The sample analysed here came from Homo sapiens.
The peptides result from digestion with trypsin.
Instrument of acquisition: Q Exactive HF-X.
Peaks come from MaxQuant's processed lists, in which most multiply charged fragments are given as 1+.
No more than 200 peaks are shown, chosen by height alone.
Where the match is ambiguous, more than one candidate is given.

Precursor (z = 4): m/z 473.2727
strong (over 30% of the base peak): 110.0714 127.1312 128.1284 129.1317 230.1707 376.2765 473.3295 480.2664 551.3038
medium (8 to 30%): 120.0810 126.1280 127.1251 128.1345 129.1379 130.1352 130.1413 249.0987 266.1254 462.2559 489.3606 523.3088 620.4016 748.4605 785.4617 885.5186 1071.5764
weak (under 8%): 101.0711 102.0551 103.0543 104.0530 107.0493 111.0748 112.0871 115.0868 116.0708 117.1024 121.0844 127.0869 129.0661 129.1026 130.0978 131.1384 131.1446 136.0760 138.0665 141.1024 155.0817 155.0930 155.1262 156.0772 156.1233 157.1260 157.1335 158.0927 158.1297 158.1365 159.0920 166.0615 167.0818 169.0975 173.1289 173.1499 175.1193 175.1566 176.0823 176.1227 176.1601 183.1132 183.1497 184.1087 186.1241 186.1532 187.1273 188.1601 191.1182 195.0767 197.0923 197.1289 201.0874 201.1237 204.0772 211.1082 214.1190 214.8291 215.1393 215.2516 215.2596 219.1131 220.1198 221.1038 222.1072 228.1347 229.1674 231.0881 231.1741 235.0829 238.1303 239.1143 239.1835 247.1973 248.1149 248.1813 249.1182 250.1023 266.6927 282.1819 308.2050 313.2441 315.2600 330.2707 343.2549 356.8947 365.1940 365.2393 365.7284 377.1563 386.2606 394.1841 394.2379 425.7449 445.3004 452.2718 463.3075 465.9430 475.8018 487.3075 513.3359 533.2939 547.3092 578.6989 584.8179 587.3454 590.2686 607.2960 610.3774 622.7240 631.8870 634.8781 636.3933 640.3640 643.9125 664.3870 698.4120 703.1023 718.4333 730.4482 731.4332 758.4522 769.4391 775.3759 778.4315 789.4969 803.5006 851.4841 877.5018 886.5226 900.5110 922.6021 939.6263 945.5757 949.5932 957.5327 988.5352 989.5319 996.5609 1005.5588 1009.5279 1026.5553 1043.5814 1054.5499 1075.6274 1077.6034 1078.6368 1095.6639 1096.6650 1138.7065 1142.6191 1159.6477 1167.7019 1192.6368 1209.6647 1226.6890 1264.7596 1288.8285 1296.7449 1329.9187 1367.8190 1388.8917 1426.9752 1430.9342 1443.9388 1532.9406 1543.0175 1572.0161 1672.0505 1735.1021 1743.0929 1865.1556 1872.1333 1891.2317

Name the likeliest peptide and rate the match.
[TMT6plex]-YSALNVQHQMLK[TMT6plex]
Match probability: 99%
Competing matches: none found

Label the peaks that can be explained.
101.0711 immonium Q | 104.0530 immonium M | 110.0714 immonium H | 111.0748 immonium H isotope | 126.1280 tag reporter | 127.1251 tag reporter | 127.1312 tag reporter | 128.1284 tag reporter | 128.1345 tag reporter | 129.1317 tag reporter | 129.1379 tag reporter | 130.1352 tag reporter | 130.1413 tag reporter | 131.1384 tag reporter | 131.1446 tag reporter | 136.0760 immonium Y | 186.1241 internal NV-CO | 187.1273 internal NV-CO isotope | 214.1190 internal NV | 228.1347 internal LN | 230.1707 cleaved tag | 231.1741 cleaved tag isotope | 238.1303 internal QH-CO | 266.1254 internal QH | 365.1940 internal VQH | 365.2393 a1 | 376.2765 y1 | 394.1841 internal QHQ | 452.2718 a2 | 462.2559 b2-H2O | 480.2664 b2 | 489.3606 y2 | 523.3088 a3 | 533.2939 b3-H2O | 551.3038 b3 | 620.4016 y3 | 636.3933 a4 | 664.3870 b4 | 730.4482 y4-H2O | 731.4332 y4-NH3 | 748.4605 y4 | 778.4315 b5 | 877.5018 b6 | 885.5186 y5 | 886.5226 y5 isotope | 988.5352 b7-NH3 | 989.5319 b7-NH3 isotope | 996.5609 y6-NH3 | 1005.5588 b7 | 1142.6191 b8 | 1209.6647 y8-NH3 | 1226.6890 y8

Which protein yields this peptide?
Golgi integral membrane protein 4 (GOLIM4, O00461), residues 111 to 122.

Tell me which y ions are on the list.
y1, y2, y3, y4, y5 and y8.

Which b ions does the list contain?
b2, b3, b4, b5, b6, b7 and b8.

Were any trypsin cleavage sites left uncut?
None.